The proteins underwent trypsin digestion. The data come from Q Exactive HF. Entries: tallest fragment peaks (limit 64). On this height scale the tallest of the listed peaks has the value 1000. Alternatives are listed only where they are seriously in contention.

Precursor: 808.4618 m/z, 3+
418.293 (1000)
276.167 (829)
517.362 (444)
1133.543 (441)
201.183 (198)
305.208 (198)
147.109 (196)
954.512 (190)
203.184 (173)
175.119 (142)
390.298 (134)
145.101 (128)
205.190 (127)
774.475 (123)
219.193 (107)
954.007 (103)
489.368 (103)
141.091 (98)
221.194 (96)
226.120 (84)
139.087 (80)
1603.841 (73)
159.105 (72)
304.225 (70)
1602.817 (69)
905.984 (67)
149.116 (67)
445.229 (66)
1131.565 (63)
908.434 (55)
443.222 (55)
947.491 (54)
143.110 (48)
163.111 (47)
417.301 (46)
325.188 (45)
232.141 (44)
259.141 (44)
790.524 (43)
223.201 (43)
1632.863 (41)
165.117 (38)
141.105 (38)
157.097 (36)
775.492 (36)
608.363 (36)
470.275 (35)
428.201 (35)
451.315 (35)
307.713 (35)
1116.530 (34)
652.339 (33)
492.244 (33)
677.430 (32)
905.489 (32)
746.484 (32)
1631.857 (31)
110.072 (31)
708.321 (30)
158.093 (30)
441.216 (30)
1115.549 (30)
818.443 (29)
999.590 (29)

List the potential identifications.
(itraq8)-LVPPFK(itraq8)PQVTSETDTR
Probability correct: 99%
Other contenders: n/a

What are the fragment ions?
175.119 is y1, 276.167 is y2, 492.244 is y4, 708.321 is y6, 908.434 is y8, 1133.543 is y10, 905.489 is y13++, 954.007 is y14++, 418.293 is b1, 517.362 is b2, 158.093 is y1-NH3, 259.141 is y2-NH3, 1115.549 is y10-H2O, 1116.530 is y10-NH3, 390.298 is a1, 489.368 is a2, 226.120 is int. PQ, 325.188 is int. PQV, 677.430 is int. PFK(itraq8), 999.590 is int. PPFK(itraq8)PQ, 905.984 is y13++ M+1, 954.512 is y14++ M+1

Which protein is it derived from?
non-specific serine/threonine protein kinase (A0A8C2RJ98), residues 420 to 435 (other genes whose proteins hold it: 6).

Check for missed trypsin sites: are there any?
No missed sites.